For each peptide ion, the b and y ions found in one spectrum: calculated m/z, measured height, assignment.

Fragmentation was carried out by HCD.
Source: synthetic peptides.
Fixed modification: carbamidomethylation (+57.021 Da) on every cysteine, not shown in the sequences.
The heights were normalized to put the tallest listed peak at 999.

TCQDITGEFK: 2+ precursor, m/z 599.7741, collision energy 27
[147.113,80] y(1);[262.086,999] b(2);[294.181,290] y(2);[390.144,90] b(3);[405.206,20] y(7)^2
[423.224,30] y(3);[469.235,40] y(8)^2;[480.245,220] y(4);[505.171,170] b(4);[549.250,569] y(9)^2
[581.293,450] y(5);[618.255,50] b(5);[694.377,210] y(6);[719.303,20] b(6);[809.404,519] y(7)
[905.367,30] b(8);[937.463,989] y(8);[1097.493,40] y(9)

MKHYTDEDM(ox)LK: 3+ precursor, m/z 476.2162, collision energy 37
[147.113,999] y(1);[199.104,80] b(3)^2;[260.143,340] b(2);[260.197,609] y(2);[280.636,20] b(4)^2
[326.155,20] y(5)^2;[331.160,40] b(5)^2;[388.673,190] b(6)^2;[397.202,380] b(3);[407.232,410] y(3)
[453.195,70] b(7)^2;[510.708,260] b(8)^2;[522.259,450] y(4);[560.265,140] b(4);[584.253,200] y(9)^2
[648.300,40] y(10)^2;[651.302,310] y(5);[661.313,100] b(5);[766.329,270] y(6);[776.340,70] b(6)
[867.376,180] y(7);[905.382,30] b(7);[1020.409,60] b(8);[1030.440,140] y(8);[1167.499,20] y(9)

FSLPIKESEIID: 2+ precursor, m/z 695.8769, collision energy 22
[235.108,60] b(2);[247.129,430] y(2);[348.192,50] b(3);[360.213,40] y(3);[516.274,110] b(9)^2
[522.285,120] y(9)^2;[558.329,30] b(5);[572.816,440] b(10)^2;[578.827,90] y(10)^2;[629.358,250] b(11)^2
[686.424,10] b(6);[815.466,10] b(7);[833.425,20] y(7);[902.498,10] b(8);[946.509,10] y(8)
[1031.541,360] b(9);[1043.562,390] y(9);[1144.625,999] b(10);[1156.646,30] y(10)

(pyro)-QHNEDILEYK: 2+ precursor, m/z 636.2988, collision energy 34
[147.113,460] y(1);[249.098,999] b(2);[310.176,899] y(2);[363.141,440] b(3);[439.219,200] y(3)
[492.184,230] b(4);[552.303,210] y(4);[580.783,30] y(9)^2;[607.211,879] b(5);[665.387,110] y(5)
[720.295,390] b(6);[780.414,110] y(6);[833.379,120] b(7);[909.456,90] y(7);[962.421,80] b(8)
[1023.499,170] y(8)

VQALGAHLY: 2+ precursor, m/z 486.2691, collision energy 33
[182.081,240] y(1);[228.134,839] b(2);[280.645,120] y(5)^2;[295.165,80] y(2);[299.171,290] b(3)
[337.187,120] y(6)^2;[339.190,40] b(7)^2;[432.224,460] y(3);[503.261,80] y(4);[540.314,10] b(6)
[560.283,490] y(5);[673.367,300] y(6);[744.404,999] y(7);[872.462,70] y(8)

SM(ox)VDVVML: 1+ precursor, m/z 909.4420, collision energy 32
[235.075,849] b(2);[263.142,80] y(2);[334.143,360] b(3);[449.170,999] b(4);[548.238,659] b(5)
[647.307,180] b(6)

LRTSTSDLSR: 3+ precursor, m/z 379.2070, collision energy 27
[175.119,180] y(1);[188.121,60] y(3)^2;[229.640,10] b(4)^2;[245.635,10] y(4)^2;[262.151,829] y(2)
[270.192,110] b(2);[289.151,30] y(5)^2;[371.240,110] b(3);[375.235,999] y(3);[458.272,310] b(4)
[490.262,889] y(4);[511.765,50] y(9)^2;[559.320,290] b(5);[577.294,569] y(5);[646.352,100] b(6)
[678.342,40] y(6);[761.379,270] b(7)

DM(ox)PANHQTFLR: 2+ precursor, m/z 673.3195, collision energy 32
[175.119,100] y(1);[263.070,170] b(2);[401.222,80] y(6)^2;[435.271,40] y(3);[458.243,40] y(7)^2
[493.762,50] y(8)^2;[536.319,90] y(4);[542.288,999] y(9)^2;[615.806,100] y(10)^2;[664.378,170] y(5)
[801.437,220] y(6);[915.480,220] y(7);[986.517,210] y(8);[1083.569,619] y(9)